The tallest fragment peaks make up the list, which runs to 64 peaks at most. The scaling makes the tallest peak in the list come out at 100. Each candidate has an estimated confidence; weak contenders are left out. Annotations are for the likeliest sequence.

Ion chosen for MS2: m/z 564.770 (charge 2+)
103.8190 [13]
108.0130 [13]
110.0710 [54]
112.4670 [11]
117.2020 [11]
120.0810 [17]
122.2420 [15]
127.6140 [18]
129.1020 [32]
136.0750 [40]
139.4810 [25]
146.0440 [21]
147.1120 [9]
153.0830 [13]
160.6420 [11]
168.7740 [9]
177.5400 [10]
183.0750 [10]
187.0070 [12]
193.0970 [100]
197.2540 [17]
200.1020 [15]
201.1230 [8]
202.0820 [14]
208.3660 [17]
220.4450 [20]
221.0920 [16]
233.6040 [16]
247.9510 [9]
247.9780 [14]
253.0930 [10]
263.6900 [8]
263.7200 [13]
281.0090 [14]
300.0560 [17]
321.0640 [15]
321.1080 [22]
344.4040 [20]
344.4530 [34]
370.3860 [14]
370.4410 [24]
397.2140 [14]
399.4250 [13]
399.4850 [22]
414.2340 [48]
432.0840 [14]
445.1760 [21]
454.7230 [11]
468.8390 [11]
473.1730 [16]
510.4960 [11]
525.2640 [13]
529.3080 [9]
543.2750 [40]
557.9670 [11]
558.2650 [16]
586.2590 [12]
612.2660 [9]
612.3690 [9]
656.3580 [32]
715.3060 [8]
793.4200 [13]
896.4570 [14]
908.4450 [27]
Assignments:
| m/z | ion |
|---|---|
| 193.0970 | a2 |
| 110.0710 | Imm-H |
| 414.2340 | y4 |
| 543.2750 | y5 |
| 136.0750 | Imm-Y |
| 129.1020 | y1-H2O |
| 656.3580 | y6 |
| 908.4450 | y8 |
| 221.0920 | b2 |
| 558.2650 | a5 |
| 473.1730 | b4 |
| 397.2140 | y7 2+ |
| 525.2640 | y5-H2O |
| 793.4200 | y7 |
| 586.2590 | b5 |
| 454.7230 | y8 2+ |
| 147.1120 | y1 |
| 715.3060 | b6 |
ID: GYDHLELN[-17.0265]GK
Probability correct: 0.70

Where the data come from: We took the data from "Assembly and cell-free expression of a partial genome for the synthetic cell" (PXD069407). Sample details: material: cell-free expression reaction (PURE system); time: 16 h at 37 °C; extract: tryptic digest. Digestion enzyme: trypsin. These spectra were measured on Q Exactive.